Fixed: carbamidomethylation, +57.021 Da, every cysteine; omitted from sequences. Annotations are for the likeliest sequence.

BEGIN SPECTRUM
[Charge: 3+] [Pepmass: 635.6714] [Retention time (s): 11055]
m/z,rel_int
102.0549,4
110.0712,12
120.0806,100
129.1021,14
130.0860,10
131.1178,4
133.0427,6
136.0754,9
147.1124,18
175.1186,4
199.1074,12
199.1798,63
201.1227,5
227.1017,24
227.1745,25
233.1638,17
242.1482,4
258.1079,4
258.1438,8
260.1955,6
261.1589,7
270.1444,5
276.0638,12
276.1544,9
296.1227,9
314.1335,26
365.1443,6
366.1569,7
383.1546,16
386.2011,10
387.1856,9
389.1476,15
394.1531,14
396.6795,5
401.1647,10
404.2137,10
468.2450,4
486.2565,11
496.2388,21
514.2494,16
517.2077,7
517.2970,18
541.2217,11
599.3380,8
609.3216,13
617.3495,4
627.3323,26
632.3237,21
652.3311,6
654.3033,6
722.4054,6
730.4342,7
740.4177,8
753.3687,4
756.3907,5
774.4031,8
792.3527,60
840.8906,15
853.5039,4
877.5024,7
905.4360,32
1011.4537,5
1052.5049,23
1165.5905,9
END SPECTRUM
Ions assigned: imm. F (120.0806), a2 (199.1798), y6 (792.3527), y7 (905.4360), int. PES (314.1335), b6 (627.3323), b2 (227.1745), int. PE (227.1017), y8 (1052.5049), y5 (632.3237), y1 (147.1124), y4 (517.2970), int. LF-CO (233.1638), int. PESSI (514.2494), int. LCD (389.1476), y1-H2O (129.1021), b6-H2O (609.3216), int. PE-CO (199.1074), int. CD (276.0638), int. PESS (401.1647), y1-NH3 (130.0860), y3 (404.2137), y3-H2O (386.2011), y2 (276.1544), y3-NH3 (387.1856), y9 (1165.5905), int. PES-H2O (296.1227), b7 (740.4177), y2-H2O (258.1438), a6 (599.3380), int. LF (261.1589), int. CDLQ (517.2077), imm. C(cam) (133.0427), b7-H2O (722.4054), y6++ (396.6795), int. SI (201.1227), b8 (853.5039), int. QE (258.1079), int. LQ (242.1482), imm. E (102.0549)
Suggested sequence: ILPESSILFLCDLQEK [99%]
Calculated monoisotopic mass: 1903.9965 Da; Error: -2.2 ppm; Bond coverage: 11 of 15; Source protein: Isochorismatase domain-containing protein 2A (Isoc2a, P85094)

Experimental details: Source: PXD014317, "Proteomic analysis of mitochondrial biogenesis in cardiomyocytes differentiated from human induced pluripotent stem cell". Species listed for the study: Homo sapiens and Mus musculus. Enzymatic digestion was performed using trypsin. Instrument: Q Exactive.